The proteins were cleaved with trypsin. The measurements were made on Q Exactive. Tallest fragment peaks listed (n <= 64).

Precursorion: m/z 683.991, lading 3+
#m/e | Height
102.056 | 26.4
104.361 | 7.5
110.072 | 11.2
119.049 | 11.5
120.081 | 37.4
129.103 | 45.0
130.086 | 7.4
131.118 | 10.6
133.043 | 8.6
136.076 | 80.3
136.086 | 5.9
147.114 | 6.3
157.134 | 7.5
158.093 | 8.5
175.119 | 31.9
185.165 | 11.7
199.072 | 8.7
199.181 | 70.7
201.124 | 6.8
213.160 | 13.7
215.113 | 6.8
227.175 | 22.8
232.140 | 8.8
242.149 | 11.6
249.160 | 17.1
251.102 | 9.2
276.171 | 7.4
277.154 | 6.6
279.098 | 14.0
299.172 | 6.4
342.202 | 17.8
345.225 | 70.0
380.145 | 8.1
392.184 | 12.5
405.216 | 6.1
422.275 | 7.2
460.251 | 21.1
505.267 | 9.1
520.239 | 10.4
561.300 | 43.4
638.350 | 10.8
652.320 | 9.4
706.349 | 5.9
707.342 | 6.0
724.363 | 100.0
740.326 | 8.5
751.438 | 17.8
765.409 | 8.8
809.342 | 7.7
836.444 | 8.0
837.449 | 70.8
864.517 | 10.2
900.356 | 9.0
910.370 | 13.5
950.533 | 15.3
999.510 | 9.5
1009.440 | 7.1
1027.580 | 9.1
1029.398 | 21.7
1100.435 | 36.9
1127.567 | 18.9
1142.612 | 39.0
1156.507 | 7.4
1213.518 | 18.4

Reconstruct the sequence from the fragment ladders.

The precursor ion (m/z 683.991, charge 3+) has a neutral mass of 2048.951 Da.

Start at 19.018 (water plus a proton) and follow the y series from the C-terminus:
y1 175.119: +156.101 = R
y2 232.140: +57.021 = G
y3 345.225: +113.085 = L/I
y4 460.251: +115.026 = D
y5 561.300: +101.049 = T
y6 724.363: +163.063 = Y
y7 837.449: +113.086 = L/I
y8 950.533: +113.084 = L/I
Gap from the last y ion to MH+: 1099.43 = an unresolved gap

We read the b series from the N-terminus, starting from a proton (1.007):
b2 276.171: +275.164 = perhaps F + K (order unknown)
b3 405.216: +129.045 = E
b4 520.239: +115.023 = D
b6 740.326: +220.087 = perhaps G + Y (order unknown)
b7 900.356: +160.030 = C(+57.02)
b8 1029.398: +129.042 = E
b9 1100.435: +71.037 = A
b10 1213.518: +113.083 = L/I

These singly charged ions give only part of the sequence: <275.164>ED<220.087>C[Carbamidomethyl]EALLYTDLGR. L = Leu or Ile.

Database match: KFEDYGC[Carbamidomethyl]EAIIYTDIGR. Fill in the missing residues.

KF weighs 275.163, for the gap of 275.164.
YG weighs 220.085, for the gap of 220.087.
Total: 2048.951 Da calculated, 2048.951 Da from the precursor.

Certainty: very high
Marked peaks: immonium E = 102.056, immonium F = 120.081, immonium C(cam) = 133.043, immonium Y = 136.076, y1-NH3 = 158.093, y1 = 175.119, y2-NH3 = 215.113, y2 = 232.140, internal IY-CO = 249.160, internal DY-CO = 251.102, b2 = 276.171, internal IY = 277.154, internal DY = 279.098, y3 = 345.225, internal YTD = 380.145, b3 = 405.216, y4 = 460.251, b4 = 520.239, y5 = 561.300, y6-H2O = 706.349, y6-NH3 = 707.342, y6 = 724.363, b6 = 740.326, y7 = 837.449, b7 = 900.356, y8 = 950.533, b8 = 1029.398, b9 = 1100.435, b10 = 1213.518
Likely co-fragmented peptide: IIDYIISEFKK (2+), giving y1 = 147.114, b2 = 227.175, b3 = 342.202, y3 = 422.275, b4 = 505.267, y5 = 638.350, y6 = 751.438, y7 = 864.517, y8 = 1027.580, y9 = 1142.612